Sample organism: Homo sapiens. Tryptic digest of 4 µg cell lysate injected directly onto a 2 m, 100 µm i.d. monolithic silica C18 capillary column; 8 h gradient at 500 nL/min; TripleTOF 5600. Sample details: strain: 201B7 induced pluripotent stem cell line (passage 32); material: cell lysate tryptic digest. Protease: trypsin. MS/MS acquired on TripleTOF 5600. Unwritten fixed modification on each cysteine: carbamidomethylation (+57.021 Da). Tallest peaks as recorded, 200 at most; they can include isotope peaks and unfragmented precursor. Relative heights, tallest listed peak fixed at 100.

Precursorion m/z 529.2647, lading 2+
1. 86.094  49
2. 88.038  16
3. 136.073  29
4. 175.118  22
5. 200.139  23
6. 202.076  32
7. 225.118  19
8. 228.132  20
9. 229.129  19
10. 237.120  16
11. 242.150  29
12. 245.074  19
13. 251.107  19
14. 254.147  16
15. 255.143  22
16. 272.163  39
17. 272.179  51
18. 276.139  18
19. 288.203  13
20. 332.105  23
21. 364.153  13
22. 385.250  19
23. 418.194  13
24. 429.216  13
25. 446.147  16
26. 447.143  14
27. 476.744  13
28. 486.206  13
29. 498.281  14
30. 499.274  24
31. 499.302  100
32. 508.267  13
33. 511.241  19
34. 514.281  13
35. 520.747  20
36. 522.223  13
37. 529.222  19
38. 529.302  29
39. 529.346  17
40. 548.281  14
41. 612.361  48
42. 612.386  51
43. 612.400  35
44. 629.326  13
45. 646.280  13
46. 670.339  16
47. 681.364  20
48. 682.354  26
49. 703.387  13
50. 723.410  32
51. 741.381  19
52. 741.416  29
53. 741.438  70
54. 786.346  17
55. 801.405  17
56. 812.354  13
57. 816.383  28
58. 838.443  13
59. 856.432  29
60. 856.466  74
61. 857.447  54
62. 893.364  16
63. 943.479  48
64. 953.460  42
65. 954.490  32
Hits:
#1 NSDEINIPR | 0.99
Mods: none | Molecular formula: C43H72N14O17 | Theoretical neutral mass: 1056.5200 Da | Explained intensity: 33% | Cleavages seen: 8 of 8 | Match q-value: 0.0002 | Protein match: Fanconi anemia group D2 protein (FANCD2, Q9BXW9) | Residues whose order the peaks leave open: none
Peak annotations:
  175.12 y1
  385.25 y3
  499.30 y4
  612.39 y5
  741.42 y6
  856.47 y7
  943.48 y8
  446.15 b4
  786.35 b7
  255.14 y2-NH3
  723.41 y6-H2O
  838.44 y7-H2O
  520.75 prec-NH3^2
  332.11 int. SDE
  86.09 imm. L/I
  88.04 imm. D